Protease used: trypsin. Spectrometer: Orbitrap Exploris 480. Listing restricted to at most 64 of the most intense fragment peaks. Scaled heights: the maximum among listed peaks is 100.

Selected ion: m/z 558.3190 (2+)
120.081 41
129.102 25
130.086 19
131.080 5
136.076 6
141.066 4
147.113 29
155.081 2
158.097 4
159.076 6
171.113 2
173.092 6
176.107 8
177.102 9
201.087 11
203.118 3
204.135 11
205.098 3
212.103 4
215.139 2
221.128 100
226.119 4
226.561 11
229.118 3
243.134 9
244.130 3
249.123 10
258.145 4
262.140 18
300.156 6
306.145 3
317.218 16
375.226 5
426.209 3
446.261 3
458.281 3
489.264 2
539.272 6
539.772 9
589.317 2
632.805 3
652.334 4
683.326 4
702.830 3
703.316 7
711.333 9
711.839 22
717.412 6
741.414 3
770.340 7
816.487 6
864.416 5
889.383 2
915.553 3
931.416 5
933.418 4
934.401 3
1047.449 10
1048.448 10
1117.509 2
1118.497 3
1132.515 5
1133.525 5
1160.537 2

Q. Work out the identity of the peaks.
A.
147.11: y1
375.23: y3
589.32: y5
717.41: y6
816.49: y7
915.55: y8
458.28: y8^2+
201.09: b2
300.16: b3
741.41: b7
129.10: y1-18
130.09: y1-17
258.15: y2-18
173.09: a2

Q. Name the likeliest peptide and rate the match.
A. AEVVKDVVEK
How sure: 99%

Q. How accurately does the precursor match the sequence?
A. The expected m/z is 558.3190, making the error +0.1 ppm.

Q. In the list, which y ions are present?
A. y1, y3, y5, y6, y7 and y8.

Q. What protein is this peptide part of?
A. Ketoreductase domain-containing protein (Ferpe_0221, H9UA29), residues 61 to 70.